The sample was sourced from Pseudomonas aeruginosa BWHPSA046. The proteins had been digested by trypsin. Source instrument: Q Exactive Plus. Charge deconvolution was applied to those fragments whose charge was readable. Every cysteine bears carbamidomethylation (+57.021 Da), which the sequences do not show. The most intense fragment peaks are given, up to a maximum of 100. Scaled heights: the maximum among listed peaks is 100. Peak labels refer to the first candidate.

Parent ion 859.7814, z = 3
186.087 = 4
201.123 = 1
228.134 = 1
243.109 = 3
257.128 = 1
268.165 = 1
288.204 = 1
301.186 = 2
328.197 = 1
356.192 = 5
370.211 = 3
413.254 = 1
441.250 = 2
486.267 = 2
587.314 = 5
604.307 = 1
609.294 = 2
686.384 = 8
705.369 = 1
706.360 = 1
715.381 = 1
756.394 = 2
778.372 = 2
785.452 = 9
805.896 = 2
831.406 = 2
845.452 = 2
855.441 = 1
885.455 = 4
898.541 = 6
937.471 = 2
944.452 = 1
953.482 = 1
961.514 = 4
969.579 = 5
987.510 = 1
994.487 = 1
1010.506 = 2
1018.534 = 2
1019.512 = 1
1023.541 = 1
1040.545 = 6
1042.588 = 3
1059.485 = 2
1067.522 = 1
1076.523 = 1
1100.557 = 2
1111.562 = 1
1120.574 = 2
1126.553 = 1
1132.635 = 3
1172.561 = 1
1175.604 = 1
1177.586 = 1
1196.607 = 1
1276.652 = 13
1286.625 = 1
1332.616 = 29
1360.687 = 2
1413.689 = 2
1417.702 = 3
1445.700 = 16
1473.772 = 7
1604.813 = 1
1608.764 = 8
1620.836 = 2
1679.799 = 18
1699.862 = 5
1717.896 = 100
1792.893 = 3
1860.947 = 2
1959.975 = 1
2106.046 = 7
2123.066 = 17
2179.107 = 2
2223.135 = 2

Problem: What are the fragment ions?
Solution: y(3) at 301.186 | y(5) at 486.267 | y(6) at 587.314 | y(7) at 686.384 | y(8) at 785.452 | y(9) at 898.541 | y(10) at 969.579 | y(11) at 1132.635 | y(17) at 1860.947 | y(18)(2+) at 987.510 | y(20)(2+) at 1120.574 | b(5) at 604.307 | b(10)(2+) at 609.294 | b(11) at 1332.616 | b(12) at 1445.700 | b(13) at 1608.764 | b(14) at 1679.799 | b(15) at 1792.893 | y(20)-H2O(2+) at 1111.562 | b(14)-H2O(2+) at 831.406 | b(16)-H2O(2+) at 937.471 | a(12) at 1417.702 | internal GQG at 243.109

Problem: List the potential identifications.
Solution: [Gln->pyro-Glu]-QLIEHLNRDDDIYALVVTGQGPK (99%)

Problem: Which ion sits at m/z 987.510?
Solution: At m/z 987.510: y(18)(2+), corresponding to the last 18 residues (LNRDDDIYALVVTGQGPK), charge 2+.

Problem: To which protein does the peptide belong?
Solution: 2,3-dehydroadipyl-CoA hydratase (paaF_2, A0A069Q781), residues 50 to 72 (other genes whose proteins hold it: 2).